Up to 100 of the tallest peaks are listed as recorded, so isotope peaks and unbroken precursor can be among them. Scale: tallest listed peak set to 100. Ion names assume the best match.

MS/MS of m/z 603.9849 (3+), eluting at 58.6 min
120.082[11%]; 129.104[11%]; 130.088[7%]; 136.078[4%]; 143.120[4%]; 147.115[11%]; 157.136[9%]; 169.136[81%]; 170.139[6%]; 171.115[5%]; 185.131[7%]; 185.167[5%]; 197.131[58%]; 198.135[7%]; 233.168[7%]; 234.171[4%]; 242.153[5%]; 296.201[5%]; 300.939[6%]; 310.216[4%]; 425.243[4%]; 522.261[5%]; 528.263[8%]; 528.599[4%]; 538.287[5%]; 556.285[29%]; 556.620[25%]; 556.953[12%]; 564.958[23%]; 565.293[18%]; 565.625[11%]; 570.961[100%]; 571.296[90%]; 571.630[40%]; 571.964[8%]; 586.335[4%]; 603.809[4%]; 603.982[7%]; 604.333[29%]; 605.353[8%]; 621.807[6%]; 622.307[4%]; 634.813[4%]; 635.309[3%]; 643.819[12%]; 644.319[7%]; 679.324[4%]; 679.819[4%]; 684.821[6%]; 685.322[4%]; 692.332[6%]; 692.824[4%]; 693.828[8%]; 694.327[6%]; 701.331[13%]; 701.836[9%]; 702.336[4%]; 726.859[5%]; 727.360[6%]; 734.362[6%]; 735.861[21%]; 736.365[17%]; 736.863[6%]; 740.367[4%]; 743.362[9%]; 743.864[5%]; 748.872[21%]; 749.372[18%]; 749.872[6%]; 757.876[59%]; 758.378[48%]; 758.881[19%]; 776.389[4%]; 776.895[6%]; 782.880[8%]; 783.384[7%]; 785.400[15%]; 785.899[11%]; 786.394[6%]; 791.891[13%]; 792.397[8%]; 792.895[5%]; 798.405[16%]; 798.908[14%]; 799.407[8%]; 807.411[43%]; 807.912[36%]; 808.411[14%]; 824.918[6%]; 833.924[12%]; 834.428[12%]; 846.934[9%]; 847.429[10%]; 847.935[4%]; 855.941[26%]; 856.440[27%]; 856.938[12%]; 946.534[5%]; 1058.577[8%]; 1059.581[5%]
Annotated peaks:
129.10 → y1-18
130.09 → y1-17
147.12 → y1
169.14 → a2
170.14 → a2 13C
197.13 → b2
198.14 → b2 13C
296.20 → b3
310.22 → internal PVI
425.24 → internal PVID
522.26 → y9^2+
570.96 → y16^3+
571.30 → y16^3+ 13C
571.63 → y16^3+ 13C2
571.96 → y16^3+ 13C3
603.98 → prec^3+
634.81 → y12-18^2+
635.31 → y12-18^2+ 13C
643.82 → y12^2+
644.32 → y12^2+ 13C
692.33 → y13-18^2+
692.82 → y13-17^2+
701.33 → y13^2+
701.84 → y13^2+ 13C
702.34 → y13^2+ 13C2
748.87 → y14-18^2+
749.37 → y14-18^2+ 13C
749.87 → y14-18^2+ 13C2
757.88 → y14^2+
758.38 → y14^2+ 13C
758.88 → y14^2+ 13C2
798.41 → y15-18^2+
798.91 → y15-18^2+ 13C
799.41 → y15-18^2+ 13C2
807.41 → y15^2+
807.91 → y15^2+ 13C
808.41 → y15^2+ 13C2
846.93 → y16-18^2+
847.43 → y16-18^2+ 13C
847.94 → y16-18^2+ 13C2
855.94 → y16^2+
856.44 → y16^2+ 13C
856.94 → y16^2+ 13C2
First choice: VPVIDGSVTELTATLEK, carrying a calcium ion in place of two protons (+37.947 Da) at an undetermined site (0.40)
Precursor neutral mass: 1808.933 Da

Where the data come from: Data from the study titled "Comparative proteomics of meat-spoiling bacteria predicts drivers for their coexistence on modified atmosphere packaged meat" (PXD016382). Experimental condition: material: bacterial cells; medium: meat simulation medium; time: exponential growth phase. Proteolytic enzyme: trypsin. The instrument was Q Exactive HF-X, and the fragmentation method was HCD.